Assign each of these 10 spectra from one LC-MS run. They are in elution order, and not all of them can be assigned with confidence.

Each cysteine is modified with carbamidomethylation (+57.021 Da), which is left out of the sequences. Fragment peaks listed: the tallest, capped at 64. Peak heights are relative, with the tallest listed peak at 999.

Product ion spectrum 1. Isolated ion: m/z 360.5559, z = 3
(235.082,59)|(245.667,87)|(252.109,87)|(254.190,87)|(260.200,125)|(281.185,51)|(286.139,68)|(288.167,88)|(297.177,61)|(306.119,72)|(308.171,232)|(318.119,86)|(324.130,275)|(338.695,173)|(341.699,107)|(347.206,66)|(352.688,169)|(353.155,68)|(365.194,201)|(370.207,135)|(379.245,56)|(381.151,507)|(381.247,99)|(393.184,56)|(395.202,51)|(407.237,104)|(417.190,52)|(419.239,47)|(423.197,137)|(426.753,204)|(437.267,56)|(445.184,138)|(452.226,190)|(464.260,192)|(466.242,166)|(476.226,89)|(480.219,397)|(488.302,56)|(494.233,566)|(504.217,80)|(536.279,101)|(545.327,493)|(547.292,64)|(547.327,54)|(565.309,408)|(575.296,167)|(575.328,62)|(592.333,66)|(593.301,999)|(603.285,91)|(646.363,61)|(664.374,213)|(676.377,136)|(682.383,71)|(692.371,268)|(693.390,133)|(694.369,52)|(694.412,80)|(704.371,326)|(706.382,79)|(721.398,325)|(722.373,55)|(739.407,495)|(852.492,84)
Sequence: KVLGHGEVLK (confidence 0.99)
Elemental formula: C49H86N14O13 | Theoretical neutral mass: 1078.6499 Da | Precursor mass error: -3.7 ppm | Residues whose order the peaks leave open: K1-V2, L9-K10
Peak assignments:
| m/z | ion |
|---|---|
| 260.200 | y2 +LK |
| 488.302 | y4 +EV |
| 545.327 | y5 +G |
| 682.383 | y6 +H |
| 341.699 | y6²⁺ |
| 739.407 | y7 +G |
| 370.207 | y7²⁺ |
| 852.492 | y8 +L |
| 426.753 | y8²⁺ |
| 721.398 | b7 |
| 664.374 | y6-H2O |
| 722.373 | y7-NH3 |
| 381.247 | b4-NH3 |
| 575.328 | b6-NH3 |
| 288.167 | b6-NH3²⁺ |
| 704.371 | b7-NH3 |
| 352.688 | b7-NH3²⁺ |
| 252.109 | int GHG |
| 286.139 | int GEV |
| 306.119 | int HGE-H2O |
| 308.171 | int LGH |
| 324.130 | int HGE |
| 365.194 | int LGHG |
| 381.151 | int GHGE |
| 407.237 | int VLGH |
| 423.197 | int HGEV |

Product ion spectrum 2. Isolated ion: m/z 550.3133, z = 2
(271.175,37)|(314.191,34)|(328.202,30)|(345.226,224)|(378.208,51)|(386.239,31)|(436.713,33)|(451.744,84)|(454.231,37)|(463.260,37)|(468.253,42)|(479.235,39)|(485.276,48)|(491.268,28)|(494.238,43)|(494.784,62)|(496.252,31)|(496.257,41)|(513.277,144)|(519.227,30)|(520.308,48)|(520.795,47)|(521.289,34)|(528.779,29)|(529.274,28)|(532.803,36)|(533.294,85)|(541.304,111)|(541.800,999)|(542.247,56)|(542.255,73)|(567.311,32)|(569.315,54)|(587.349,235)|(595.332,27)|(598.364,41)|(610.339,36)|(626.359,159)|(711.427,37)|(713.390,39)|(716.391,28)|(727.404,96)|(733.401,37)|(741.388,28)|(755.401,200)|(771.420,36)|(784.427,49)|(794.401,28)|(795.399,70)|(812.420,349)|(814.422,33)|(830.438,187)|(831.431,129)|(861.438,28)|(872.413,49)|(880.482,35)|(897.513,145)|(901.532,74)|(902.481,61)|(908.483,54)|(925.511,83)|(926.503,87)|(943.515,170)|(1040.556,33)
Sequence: RLNEIEGIR (confidence 0.99)
Elemental formula: C46H82N16O15 | Theoretical neutral mass: 1098.6146 Da | Precursor mass error: -2.3 ppm | Residues whose order the peaks leave open: none
Peak assignments:
| m/z | ion |
|---|---|
| 345.226 | y3 +GIR |
| 587.349 | y5 +IE |
| 716.391 | y6 +E |
| 830.438 | y7 +N |
| 943.515 | y8 +L |
| 513.277 | b4 |
| 626.359 | b5 +I |
| 755.401 | b6 +E |
| 378.208 | b6²⁺ |
| 812.420 | b7 +G |
| 925.511 | b8 +I |
| 463.260 | b8²⁺ |
| 271.175 | y2-NH3 |
| 328.202 | y3-NH3 |
| 926.503 | y8-NH3 |
| 496.252 | b4-NH3 |
| 794.401 | b7-H2O |
| 795.399 | b7-NH3 |
| 908.483 | b8-NH3 |
| 598.364 | a5 |
| 727.404 | a6 |
| 784.427 | a7 |
| 897.513 | a8 |
| 541.304 | prec-H2O²⁺ |
| 541.800 | prec-NH3²⁺ |

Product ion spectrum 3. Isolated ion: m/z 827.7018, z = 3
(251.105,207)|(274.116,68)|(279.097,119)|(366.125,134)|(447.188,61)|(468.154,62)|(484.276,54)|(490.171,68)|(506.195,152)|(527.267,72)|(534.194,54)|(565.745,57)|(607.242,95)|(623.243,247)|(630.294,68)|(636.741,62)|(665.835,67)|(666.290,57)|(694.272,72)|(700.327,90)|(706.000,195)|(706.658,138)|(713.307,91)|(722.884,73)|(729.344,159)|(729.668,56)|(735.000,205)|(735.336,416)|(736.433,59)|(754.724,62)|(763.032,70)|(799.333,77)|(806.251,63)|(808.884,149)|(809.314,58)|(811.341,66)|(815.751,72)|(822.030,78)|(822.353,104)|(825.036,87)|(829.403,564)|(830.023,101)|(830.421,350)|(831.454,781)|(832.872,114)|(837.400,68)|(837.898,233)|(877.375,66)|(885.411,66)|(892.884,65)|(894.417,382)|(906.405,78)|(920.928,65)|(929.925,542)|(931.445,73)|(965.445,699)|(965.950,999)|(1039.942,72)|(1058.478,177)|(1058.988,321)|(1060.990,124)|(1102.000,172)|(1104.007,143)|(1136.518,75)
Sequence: DYSWAADGGDNPHYKGDLDKEK (confidence 0.90)
Elemental formula: C108H153N29O39 | Theoretical neutral mass: 2480.0880 Da | Precursor mass error: -1.8 ppm | Residues whose order the peaks leave open: D1-Y2, G8-K22
Peak assignments:
| m/z | ion |
|---|---|
| 894.417 | y16²⁺ |
| 929.925 | y17²⁺ +A |
| 965.445 | y18²⁺ +A |
| 1058.478 | y19²⁺ +W |
| 1102.000 | y20²⁺ +S |
| 735.000 | y20³⁺ |
| 279.097 | b2 +DY |
| 366.125 | b3 +S |
| 623.243 | b5 +WA |
| 694.272 | b6 +A |
| 809.314 | b7 +D |
| 885.411 | y16-H2O²⁺ |
| 920.928 | y17-H2O²⁺ |
| 534.194 | b4-H2O |
| 251.105 | a2 |
| 822.030 | prec-NH3³⁺ |
| 735.336 | y20³⁺ 13C |
| 965.950 | y18²⁺ 13C |
| 1058.988 | y19²⁺ 13C |

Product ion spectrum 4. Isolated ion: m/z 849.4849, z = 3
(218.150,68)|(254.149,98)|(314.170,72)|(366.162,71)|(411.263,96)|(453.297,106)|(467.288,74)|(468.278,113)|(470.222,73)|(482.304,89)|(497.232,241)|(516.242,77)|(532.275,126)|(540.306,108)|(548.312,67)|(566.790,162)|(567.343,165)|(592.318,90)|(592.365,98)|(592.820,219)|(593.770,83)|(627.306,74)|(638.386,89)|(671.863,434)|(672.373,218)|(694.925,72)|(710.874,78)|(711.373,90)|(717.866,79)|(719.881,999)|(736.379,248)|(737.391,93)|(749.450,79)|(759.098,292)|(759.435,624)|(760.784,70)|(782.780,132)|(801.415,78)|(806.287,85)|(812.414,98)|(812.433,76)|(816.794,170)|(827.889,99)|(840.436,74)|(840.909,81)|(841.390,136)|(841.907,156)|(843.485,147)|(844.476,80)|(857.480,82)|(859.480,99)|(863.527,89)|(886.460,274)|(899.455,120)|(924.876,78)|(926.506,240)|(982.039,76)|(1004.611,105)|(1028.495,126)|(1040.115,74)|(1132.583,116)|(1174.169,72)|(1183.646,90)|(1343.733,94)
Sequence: VTAPVVKPAVIEPITEIKEENAAK (confidence 0.90)
Elemental formula: C115H196N28O36 | Theoretical neutral mass: 2545.4367 Da | Precursor mass error: -1.5 ppm | Residues whose order the peaks leave open: V1-T2, P4-V5, P8-A9, V10-I11, P13-I14, T15-E19, E20-A22, A23-K24
Peak assignments:
| m/z | ion |
|---|---|
| 218.150 | y2 +AK |
| 532.275 | y5 +ENA |
| 1132.583 | y10 |
| 566.790 | y10²⁺ |
| 671.863 | y12²⁺ +PI |
| 736.379 | y13²⁺ +E |
| 926.506 | y17²⁺ |
| 759.098 | y21³⁺ |
| 782.780 | y22³⁺ +A |
| 468.278 | b5 |
| 567.343 | b6 +V |
| 863.527 | b9 +KPA |
| 982.039 | y18-NH3²⁺ |
| 254.149 | b3-H2O |
| 749.450 | b15-H2O²⁺ |
| 843.485 | prec-H2O³⁺ |
| 759.435 | y21³⁺ 13C |

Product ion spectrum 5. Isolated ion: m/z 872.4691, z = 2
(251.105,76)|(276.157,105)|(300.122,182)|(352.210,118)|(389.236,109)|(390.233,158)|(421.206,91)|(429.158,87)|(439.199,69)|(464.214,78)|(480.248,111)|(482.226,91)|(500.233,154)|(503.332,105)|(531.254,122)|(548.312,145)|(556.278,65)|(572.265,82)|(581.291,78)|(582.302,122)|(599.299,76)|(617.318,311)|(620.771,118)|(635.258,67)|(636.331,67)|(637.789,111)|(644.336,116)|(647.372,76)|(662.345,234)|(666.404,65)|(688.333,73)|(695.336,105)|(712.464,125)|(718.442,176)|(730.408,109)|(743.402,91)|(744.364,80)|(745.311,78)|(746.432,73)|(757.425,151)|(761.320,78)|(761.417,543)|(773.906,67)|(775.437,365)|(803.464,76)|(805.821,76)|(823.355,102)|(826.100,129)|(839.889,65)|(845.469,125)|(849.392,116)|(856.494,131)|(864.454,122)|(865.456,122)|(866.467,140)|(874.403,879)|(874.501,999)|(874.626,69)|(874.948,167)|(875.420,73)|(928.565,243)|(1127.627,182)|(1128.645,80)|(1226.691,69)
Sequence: ETSVTVAETNPILIEK (confidence 0.90)
Elemental formula: C76H130N18O28 | Theoretical neutral mass: 1742.9302 Da | Precursor mass error: -3.8 ppm | Residues whose order the peaks leave open: E1-T2, S3-T5, A7-N10, P11-L13, E15-K16
Peak assignments:
| m/z | ion |
|---|---|
| 276.157 | y2 +EK |
| 389.236 | y3 +I |
| 712.464 | y6 +PIL |
| 1127.627 | y10 |
| 1226.691 | y11 +V |
| 757.425 | y14²⁺ +SVT |
| 617.318 | b6 |
| 300.122 | b3-H2O |
| 500.233 | b5-H2O |
| 599.299 | b6-H2O |

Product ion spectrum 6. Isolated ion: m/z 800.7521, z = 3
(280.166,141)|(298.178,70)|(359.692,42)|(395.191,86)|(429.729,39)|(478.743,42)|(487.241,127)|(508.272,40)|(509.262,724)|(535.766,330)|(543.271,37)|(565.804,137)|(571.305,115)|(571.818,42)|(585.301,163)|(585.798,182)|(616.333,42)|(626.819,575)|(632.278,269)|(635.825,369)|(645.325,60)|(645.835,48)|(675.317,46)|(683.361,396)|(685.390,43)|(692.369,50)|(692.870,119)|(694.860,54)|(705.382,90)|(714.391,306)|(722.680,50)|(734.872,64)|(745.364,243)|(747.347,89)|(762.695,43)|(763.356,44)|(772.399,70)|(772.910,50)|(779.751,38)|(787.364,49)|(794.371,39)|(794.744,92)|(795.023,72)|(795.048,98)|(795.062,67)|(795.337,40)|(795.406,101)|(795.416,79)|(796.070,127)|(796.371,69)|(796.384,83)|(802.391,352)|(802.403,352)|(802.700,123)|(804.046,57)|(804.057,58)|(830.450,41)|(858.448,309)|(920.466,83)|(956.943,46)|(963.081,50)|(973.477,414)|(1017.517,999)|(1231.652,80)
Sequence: RAEAGM(+15.99)IIDPVTLPTNSTIADAK (confidence 0.90)
Elemental formula: C102H174N28O36S | Theoretical neutral mass: 2399.2366 Da | Precursor mass error: -0.9 ppm | Residues whose order the peaks leave open: R1-M6, T15-N16, S17-K23
Peak assignments:
| m/z | ion |
|---|---|
| 705.382 | y7 |
| 920.466 | y9 +TN |
| 1017.517 | y10 +P |
| 509.262 | y10²⁺ |
| 565.804 | y11²⁺ +L |
| 1231.652 | y12 +T |
| 616.333 | y12²⁺ |
| 714.391 | y14²⁺ +PV |
| 632.278 | b6 |
| 745.364 | b7 +I |
| 858.448 | b8 +I |
| 429.729 | b8²⁺ |
| 973.477 | b9 +D |
| 487.241 | b9²⁺ |
| 535.766 | b10²⁺ +P |
| 585.301 | b11²⁺ +V |
| 635.825 | b12²⁺ +T |
| 692.369 | b13²⁺ +L |
| 802.391 | y8-NH3 |
| 626.819 | b12-H2O²⁺ |
| 683.361 | b13-H2O²⁺ |
| 830.450 | a8 |
| 794.744 | prec-H2O³⁺ |
| 280.166 | int PVT-H2O |
| 298.178 | int PVT |
| 585.798 | b11²⁺ 13C |

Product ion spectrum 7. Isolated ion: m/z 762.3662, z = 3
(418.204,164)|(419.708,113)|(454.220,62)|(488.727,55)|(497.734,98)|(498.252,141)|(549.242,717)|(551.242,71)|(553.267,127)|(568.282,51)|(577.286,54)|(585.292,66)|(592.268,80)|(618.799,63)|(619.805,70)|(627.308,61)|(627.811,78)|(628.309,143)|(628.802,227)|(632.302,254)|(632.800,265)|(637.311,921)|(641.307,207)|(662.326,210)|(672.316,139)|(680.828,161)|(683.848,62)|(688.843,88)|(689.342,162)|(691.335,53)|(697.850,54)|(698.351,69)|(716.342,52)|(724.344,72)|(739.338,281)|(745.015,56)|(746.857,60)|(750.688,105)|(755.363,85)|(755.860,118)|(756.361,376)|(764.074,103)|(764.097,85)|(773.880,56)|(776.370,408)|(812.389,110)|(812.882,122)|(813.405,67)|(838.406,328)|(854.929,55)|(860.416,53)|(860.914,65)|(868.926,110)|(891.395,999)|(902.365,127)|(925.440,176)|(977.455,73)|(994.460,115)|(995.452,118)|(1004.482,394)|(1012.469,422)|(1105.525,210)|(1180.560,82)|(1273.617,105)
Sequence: AYKDNFVSSPATIDNIMNER (confidence 0.99)
Elemental formula: C98H153N27O34S | Theoretical neutral mass: 2284.0794 Da | Precursor mass error: -1.1 ppm | Residues whose order the peaks leave open: A1-N5, P10-A11, N18-R20
Peak assignments:
| m/z | ion |
|---|---|
| 418.204 | y3 +NER |
| 549.242 | y4 +M |
| 662.326 | y5 +I |
| 776.370 | y6 +N |
| 891.395 | y7 +D |
| 1004.482 | y8 +I |
| 1105.525 | y9 +T |
| 553.267 | y9²⁺ |
| 1273.617 | y11 +PA |
| 637.311 | y11²⁺ |
| 680.828 | y12²⁺ +S |
| 724.344 | y13²⁺ +S |
| 773.880 | y14²⁺ +V |
| 592.268 | b5 |
| 739.338 | b6 +F |
| 838.406 | b7 +V |
| 419.708 | b7²⁺ |
| 925.440 | b8 +S |
| 1012.469 | b9 +S |
| 1180.560 | b11 +PA |
| 641.307 | b12²⁺ +T |
| 697.850 | b13²⁺ +I |
| 755.363 | b14²⁺ +D |
| 812.389 | b15²⁺ +N |
| 868.926 | b16²⁺ +I |
| 628.309 | y11-H2O²⁺ |
| 628.802 | y11-NH3²⁺ |
| 672.316 | y12-NH3²⁺ |
| 454.220 | b8-H2O²⁺ |
| 994.460 | b9-H2O |
| 995.452 | b9-NH3 |
| 497.734 | b9-H2O²⁺ |
| 632.302 | b12-H2O²⁺ |
| 632.800 | b12-NH3²⁺ |
| 688.843 | b13-H2O²⁺ |
| 689.342 | b13-NH3²⁺ |
| 860.416 | b16-NH3²⁺ |
| 756.361 | prec-H2O³⁺ |
| 498.252 | int PATID |
| 698.351 | b13²⁺ 13C |
| 755.860 | b14²⁺ 13C |
| 860.914 | b16-NH3²⁺ 13C |

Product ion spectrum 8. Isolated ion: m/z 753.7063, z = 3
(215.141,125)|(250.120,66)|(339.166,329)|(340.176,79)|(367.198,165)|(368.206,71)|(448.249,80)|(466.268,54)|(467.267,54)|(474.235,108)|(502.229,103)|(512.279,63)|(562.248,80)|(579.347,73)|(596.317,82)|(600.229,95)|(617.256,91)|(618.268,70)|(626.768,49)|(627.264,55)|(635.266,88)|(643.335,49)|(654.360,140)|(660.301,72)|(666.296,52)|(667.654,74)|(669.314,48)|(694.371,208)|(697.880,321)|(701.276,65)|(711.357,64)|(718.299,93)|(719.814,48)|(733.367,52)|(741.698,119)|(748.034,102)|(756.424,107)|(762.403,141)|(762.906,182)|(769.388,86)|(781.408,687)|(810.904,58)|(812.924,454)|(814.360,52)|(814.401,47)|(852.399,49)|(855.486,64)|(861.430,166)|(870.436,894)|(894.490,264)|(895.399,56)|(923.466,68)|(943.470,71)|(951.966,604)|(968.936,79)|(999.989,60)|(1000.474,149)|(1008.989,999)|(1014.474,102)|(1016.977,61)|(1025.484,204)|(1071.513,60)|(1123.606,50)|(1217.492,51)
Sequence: EINYDTESGKDIISDIVGYK (confidence 0.99)
Elemental formula: C99H155N23O37 | Theoretical neutral mass: 2258.0954 Da | Precursor mass error: +0.7 ppm | Residues whose order the peaks leave open: E1-I2, G9-D11, G18-K20
Peak assignments:
| m/z | ion |
|---|---|
| 367.198 | y3 +GYK |
| 466.268 | y4 +V |
| 579.347 | y5 +I |
| 694.371 | y6 +D |
| 781.408 | y7 +S |
| 894.490 | y8 +I |
| 654.360 | y12²⁺ |
| 697.880 | y13²⁺ +S |
| 762.403 | y14²⁺ +E |
| 812.924 | y15²⁺ +T |
| 870.436 | y16²⁺ +D |
| 951.966 | y17²⁺ +Y |
| 1008.989 | y18²⁺ +N |
| 635.266 | b5 |
| 626.768 | b11²⁺ |
| 861.430 | y16-H2O²⁺ |
| 999.989 | y18-H2O²⁺ |
| 1000.474 | y18-NH3²⁺ |
| 339.166 | b3-H2O |
| 502.229 | b4-H2O |
| 617.256 | b5-H2O |
| 718.299 | b6-H2O |
| 215.141 | a2 |
| 748.034 | prec-NH3³⁺ |
| 627.264 | b11²⁺ 13C |
| 762.906 | y14²⁺ 13C |

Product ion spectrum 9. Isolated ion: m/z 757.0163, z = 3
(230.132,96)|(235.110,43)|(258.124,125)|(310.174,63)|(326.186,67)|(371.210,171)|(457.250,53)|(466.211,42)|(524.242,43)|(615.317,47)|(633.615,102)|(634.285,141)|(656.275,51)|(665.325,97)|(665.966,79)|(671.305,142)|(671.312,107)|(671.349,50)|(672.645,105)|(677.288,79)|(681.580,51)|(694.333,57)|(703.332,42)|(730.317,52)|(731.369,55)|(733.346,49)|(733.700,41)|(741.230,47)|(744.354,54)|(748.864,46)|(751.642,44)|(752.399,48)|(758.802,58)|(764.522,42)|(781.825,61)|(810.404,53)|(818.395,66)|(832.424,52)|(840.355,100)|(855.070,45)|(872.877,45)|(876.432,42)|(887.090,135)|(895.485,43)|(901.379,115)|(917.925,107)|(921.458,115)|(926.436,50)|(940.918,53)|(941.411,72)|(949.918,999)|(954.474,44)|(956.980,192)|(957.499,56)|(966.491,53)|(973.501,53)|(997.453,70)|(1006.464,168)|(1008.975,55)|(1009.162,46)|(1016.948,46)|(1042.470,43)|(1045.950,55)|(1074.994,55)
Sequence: WALPGPMTM(+15.99)VDTLYDDHYK (confidence 0.55); or WALPGPM(+15.99)TMVDTLYDDHYK (confidence 0.35)
These differ only in where the modification sits.
Peak assignments (first sequence):
| m/z | ion |
|---|---|
| 310.174 | y2 +YK |
| 677.288 | y5 +DDH |
| 840.355 | y6 +Y |
| 872.877 | y14²⁺ |
| 901.379 | y15²⁺ +G |
| 949.918 | y16²⁺ +P |
| 633.615 | y16³⁺ |
| 1006.464 | y17²⁺ +L |
| 671.312 | y17³⁺ |
| 258.124 | b2 +WA |
| 371.210 | b3 +L |
| 917.925 | y16-CH4SO²⁺ |
| 940.918 | y16-H2O²⁺ |
| 941.411 | y16-NH3²⁺ |
| 997.453 | y17-H2O²⁺ |
| 230.132 | a2 |

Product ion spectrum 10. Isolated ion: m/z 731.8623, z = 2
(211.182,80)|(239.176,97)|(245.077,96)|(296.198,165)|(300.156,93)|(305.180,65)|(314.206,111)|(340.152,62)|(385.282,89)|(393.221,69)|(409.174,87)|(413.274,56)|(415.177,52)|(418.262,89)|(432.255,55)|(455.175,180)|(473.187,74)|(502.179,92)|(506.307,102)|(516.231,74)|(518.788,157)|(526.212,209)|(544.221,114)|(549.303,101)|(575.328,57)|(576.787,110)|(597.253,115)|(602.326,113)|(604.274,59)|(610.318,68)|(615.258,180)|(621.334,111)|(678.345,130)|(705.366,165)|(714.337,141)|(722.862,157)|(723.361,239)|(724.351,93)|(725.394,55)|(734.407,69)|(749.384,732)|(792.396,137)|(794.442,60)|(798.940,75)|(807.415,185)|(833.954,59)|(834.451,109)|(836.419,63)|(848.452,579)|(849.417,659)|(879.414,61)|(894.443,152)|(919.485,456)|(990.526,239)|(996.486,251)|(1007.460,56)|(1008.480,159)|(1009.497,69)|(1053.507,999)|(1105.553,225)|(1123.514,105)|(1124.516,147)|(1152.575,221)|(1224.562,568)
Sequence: EDLDAAVAEMLASK (confidence 0.90)
Elemental formula: C61H103N15O24S | Theoretical neutral mass: 1461.7021 Da | Precursor mass error: +5.4 ppm | Residues whose order the peaks leave open: E1-D2, A12-K14
Peak assignments:
| m/z | ion |
|---|---|
| 305.180 | y3 +ASK |
| 418.262 | y4 +L |
| 549.303 | y5 +M |
| 678.345 | y6 +E |
| 749.384 | y7 +A |
| 848.452 | y8 +V |
| 919.485 | y9 +A |
| 990.526 | y10 +A |
| 1105.553 | y11 +D |
| 245.077 | b2 +ED |
| 473.187 | b4 +LD |
| 544.221 | b5 +A |
| 615.258 | b6 +A |
| 714.337 | b7 +V |
| 340.152 | b3-H2O |
| 455.175 | b4-H2O |
| 526.212 | b5-H2O |
| 597.253 | b6-H2O |
| 516.231 | a5 |
| 722.862 | prec-H2O²⁺ |
| 300.156 | int LDA |
| 415.177 | int DLDA |
| 723.361 | prec-H2O²⁺ 13C |

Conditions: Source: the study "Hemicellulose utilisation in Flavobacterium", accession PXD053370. This sample is of Flavobacterium sp. F52 origin. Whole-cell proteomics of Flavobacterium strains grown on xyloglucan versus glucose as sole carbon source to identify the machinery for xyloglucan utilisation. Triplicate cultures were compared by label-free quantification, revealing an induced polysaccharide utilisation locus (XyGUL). Experimental condition: strain: DSM2064 (UW101); material: whole cells; medium: minimal A medium with xyloglucan. Digestion enzyme: trypsin. The spectra were recorded on Orbitrap Fusion.